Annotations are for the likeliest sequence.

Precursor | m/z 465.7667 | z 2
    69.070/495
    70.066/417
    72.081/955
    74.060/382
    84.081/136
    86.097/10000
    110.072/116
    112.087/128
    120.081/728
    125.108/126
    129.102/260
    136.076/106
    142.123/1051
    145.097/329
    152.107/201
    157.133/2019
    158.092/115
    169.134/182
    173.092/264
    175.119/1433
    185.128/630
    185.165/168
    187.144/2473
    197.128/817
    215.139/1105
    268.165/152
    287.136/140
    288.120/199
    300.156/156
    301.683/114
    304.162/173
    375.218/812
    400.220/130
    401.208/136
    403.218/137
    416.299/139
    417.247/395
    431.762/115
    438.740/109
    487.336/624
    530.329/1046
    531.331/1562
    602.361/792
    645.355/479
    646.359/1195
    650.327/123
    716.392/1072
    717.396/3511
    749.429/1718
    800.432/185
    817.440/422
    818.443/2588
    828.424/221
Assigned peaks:
  175.12 y1 +R
  304.16 y2 +E
  417.25 y3 +L
  530.33 y4 +L
  645.36 y5 +D
  716.39 y6 +A
  817.44 y7 +T
  215.14 b2 +IT
  158.09 y1-NH3
  287.14 y2-NH3
  400.22 y3-NH3
  197.13 b2-H2O
  268.17 b3-H2O
  187.14 a2
  145.10 internal TA-CO
  173.09 internal TA
  288.12 internal TAD
  300.16 internal ADL
  74.06 immonium T
  86.10 immonium L/I
  112.09 immonium R-NH3
Candidate: ITADLLER (confident, 99%)
Modifications: none
Elemental formula: C40H71N11O14
Cleavages seen: 7 of 7
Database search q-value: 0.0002
Protein match: Chaperone protein DnaK (dnaK, A0A9R0P7W7)
Position in protein: 281-288
Observed mass: 929.519 Da

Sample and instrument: The biological material was derived from Amycolatopsis mediterranei S699. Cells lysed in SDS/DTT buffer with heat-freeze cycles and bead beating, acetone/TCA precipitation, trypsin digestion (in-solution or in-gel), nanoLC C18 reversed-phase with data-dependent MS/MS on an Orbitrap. The sample was digested using trypsin. MS instrument: Q Exactive.